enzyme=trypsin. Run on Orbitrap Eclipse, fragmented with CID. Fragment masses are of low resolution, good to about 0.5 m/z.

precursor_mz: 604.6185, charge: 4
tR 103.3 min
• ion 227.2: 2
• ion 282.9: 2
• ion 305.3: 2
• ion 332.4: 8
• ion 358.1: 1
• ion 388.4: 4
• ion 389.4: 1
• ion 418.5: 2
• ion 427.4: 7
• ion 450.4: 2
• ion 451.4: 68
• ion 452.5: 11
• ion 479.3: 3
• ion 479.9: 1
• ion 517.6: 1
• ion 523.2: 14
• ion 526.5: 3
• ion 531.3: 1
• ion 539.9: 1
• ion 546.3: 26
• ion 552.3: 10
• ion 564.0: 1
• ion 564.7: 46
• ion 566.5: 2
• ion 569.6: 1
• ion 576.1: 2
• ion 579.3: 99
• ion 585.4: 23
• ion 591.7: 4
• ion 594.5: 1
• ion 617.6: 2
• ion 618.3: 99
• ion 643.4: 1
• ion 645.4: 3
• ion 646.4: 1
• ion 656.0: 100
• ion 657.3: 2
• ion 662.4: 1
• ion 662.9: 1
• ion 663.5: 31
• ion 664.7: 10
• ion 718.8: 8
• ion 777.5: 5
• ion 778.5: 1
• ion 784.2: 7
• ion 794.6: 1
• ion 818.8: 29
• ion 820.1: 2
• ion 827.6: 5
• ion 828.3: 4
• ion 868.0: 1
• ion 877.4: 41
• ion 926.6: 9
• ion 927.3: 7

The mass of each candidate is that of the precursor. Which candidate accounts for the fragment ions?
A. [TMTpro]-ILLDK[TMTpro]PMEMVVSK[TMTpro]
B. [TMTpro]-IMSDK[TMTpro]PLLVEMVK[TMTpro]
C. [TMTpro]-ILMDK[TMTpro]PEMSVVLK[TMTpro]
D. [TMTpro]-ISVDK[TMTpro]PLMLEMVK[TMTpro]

Candidate C, [TMTpro]-ILMDK[TMTpro]PEMSVVLK[TMTpro]. b and y ion matches: 6 for A, 4 for B, 16 for C and 5 for D.

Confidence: confident, 99%
Ions assigned: 282.9 (y2^2+), 332.4 (y3^2+), 418.5 (b1), 451.4 (y1), 452.5 (y1 M+1), 546.3 (y2-H2O or y7-H2O^2+), 564.7 (y2), 663.5 (y3), 718.8 (b7^2+), 777.5 (b4), 778.5 (b4 M+1), 784.2 (b8^2+), 818.8 (b9-H2O^2+), 820.1 (y9^2+), 827.6 (b9^2+), 877.4 (b10^2+ or y10^2+), 926.6 (b11^2+)